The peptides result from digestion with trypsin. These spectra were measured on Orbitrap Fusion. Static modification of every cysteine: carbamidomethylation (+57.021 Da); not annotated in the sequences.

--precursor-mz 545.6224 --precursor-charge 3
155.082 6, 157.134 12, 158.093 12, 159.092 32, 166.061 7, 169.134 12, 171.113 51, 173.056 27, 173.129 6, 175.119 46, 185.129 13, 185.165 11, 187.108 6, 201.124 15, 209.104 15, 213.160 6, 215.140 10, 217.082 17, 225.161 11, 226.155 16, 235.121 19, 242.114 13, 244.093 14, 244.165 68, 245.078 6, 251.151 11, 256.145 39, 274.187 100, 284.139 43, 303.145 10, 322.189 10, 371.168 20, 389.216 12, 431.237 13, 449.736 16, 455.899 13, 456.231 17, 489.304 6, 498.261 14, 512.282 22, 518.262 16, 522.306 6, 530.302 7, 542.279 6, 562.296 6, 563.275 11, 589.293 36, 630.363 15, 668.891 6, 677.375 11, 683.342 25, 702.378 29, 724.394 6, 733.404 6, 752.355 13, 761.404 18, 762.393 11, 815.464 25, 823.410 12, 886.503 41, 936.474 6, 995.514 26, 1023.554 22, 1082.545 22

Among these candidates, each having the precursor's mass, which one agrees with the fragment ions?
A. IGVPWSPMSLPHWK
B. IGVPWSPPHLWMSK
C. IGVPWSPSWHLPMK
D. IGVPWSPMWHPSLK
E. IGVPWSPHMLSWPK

Answer: E

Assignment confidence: confident, 99%
Peak annotations: 159.09 = imm W, 171.11 = b2, 226.16 = y2-H2O, 244.17 = y2, 449.74 = y7^2, 455.90 = y11^3, 456.23 = y11^3 M+1, 498.26 = y8^2, 630.36 = y5, 683.34 = y11^2, 752.36 = int. PHMLSW, 761.40 = y6, 995.51 = y8, 1082.55 = y9